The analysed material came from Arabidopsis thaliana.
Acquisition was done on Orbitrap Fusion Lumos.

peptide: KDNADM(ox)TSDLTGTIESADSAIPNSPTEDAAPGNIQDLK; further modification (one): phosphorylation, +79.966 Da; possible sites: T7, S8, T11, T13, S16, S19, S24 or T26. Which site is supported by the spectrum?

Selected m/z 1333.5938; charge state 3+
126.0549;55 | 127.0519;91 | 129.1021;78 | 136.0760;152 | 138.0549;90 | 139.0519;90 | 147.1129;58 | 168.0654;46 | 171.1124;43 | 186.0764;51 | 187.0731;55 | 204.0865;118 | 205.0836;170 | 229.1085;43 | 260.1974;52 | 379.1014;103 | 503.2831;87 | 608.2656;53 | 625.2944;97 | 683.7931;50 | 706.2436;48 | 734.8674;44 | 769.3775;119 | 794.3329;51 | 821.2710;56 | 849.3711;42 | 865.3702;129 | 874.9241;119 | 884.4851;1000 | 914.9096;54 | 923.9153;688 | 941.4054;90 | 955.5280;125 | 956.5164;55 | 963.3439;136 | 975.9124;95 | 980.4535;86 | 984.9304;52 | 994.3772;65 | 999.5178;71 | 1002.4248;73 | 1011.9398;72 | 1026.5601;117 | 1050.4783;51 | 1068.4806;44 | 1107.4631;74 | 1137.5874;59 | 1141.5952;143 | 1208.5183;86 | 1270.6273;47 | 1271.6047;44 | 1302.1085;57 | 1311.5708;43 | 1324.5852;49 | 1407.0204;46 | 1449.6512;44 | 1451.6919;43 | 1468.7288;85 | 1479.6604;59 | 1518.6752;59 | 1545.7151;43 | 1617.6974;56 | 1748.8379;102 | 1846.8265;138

It sits on S24: KDNADM(ox)TSDLTGTIESADSAIPNS(ph)PTEDAAPGNIQDLK. Evidence: y14(2+) at 734.8674 and y14 at 1468.7288. Fits S24. Does not fit T26. Ion evidence (y17(2+) at 923.9153, y18(2+) at 980.4535 and y17 at 1846.8265) fits S24, not S19. Judged by y17(2+) at 923.9153, b18(2+) at 941.4054 and y17 at 1846.8265, the fit is to S24 and not to S16.

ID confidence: firm
Ion assignments: y1-H2O = 129.10, y1 = 147.11, internal-AD = 187.07, y2 = 260.20, internal-PNS(ph) = 379.10, y4 = 503.28, internal-PGNIQD = 625.29, b13(2+) = 683.79, internal-PNS(ph)PTE = 706.24, y14(2+) = 734.87, y15-H3PO4(2+) = 769.38, y17-H3PO4(2+) = 874.92, y8 = 884.49, y17-H2O(2+) = 914.91, y17(2+) = 923.92, b18(2+) = 941.41, y9 = 955.53, y9 isotope = 956.52, b19-H2O(2+) = 975.91, y18(2+) = 980.45, b19(2+) = 984.93, b9 = 994.38, y10 = 1026.56, y20-H2O(2+) = 1050.48, b10 = 1107.46, y11 = 1141.60, b11 = 1208.52, y12 = 1270.63, y14-NH3 = 1451.69, y14 = 1468.73, b14 = 1479.66, y17-H3PO4 = 1748.84, y17 = 1846.83